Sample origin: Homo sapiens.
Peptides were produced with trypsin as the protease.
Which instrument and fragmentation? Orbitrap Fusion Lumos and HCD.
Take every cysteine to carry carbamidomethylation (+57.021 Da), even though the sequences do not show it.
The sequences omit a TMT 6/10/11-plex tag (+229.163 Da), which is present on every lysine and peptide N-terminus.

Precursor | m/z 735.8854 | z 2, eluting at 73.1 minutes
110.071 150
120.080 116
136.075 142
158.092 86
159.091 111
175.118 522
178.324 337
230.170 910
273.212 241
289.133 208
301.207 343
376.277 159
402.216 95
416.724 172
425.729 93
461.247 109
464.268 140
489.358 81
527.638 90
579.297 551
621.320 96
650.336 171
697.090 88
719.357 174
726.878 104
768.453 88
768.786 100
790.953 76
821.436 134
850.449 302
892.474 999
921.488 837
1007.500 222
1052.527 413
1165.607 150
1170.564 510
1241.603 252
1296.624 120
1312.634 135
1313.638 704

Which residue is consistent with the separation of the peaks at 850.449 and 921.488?
The spacing of 71.039 matches alanine (A), whose residue mass is 71.037.

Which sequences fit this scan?
AYDASLAMLMR (99%)

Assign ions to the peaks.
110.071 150 ?
120.080 116 ?
136.075 142 immonium Y
158.092 86 y1-NH3
159.091 111 ?
175.118 522 y1
178.324 337 ?
230.170 910 whole tag
273.212 241 a1
289.133 208 y2-NH3
301.207 343 b1
376.277 159 ?
402.216 95 y3-NH3
416.724 172 ?
425.729 93 ?
461.247 109 ?
464.268 140 b2
489.358 81 ?
527.638 90 ?
579.297 551 b3
621.320 96 y5
650.336 171 b4
697.090 88 ?
719.357 174 b5-H2O
726.878 104 parent-H2O++
768.453 88 ?
768.786 100 ?
790.953 76 ?
821.436 134 y7
850.449 302 b6
892.474 999 y8
921.488 837 b7
1007.500 222 y9
1052.527 413 b8
1165.607 150 b9
1170.564 510 y10
1241.603 252 ?
1296.624 120 ?
1312.634 135 ?
1313.638 704 ?

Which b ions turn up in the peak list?
b1, b2, b3, b4, b6, b7, b8 and b9.

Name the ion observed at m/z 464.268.
What appears at m/z 464.268 is b2, namely the first 2 residues (AY), charge 1+.

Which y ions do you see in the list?
y1, y5, y7, y8, y9 and y10.

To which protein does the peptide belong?
Translation initiation factor eIF2B subunit gamma (EIF2B3, Q9NR50), residues 123 to 133.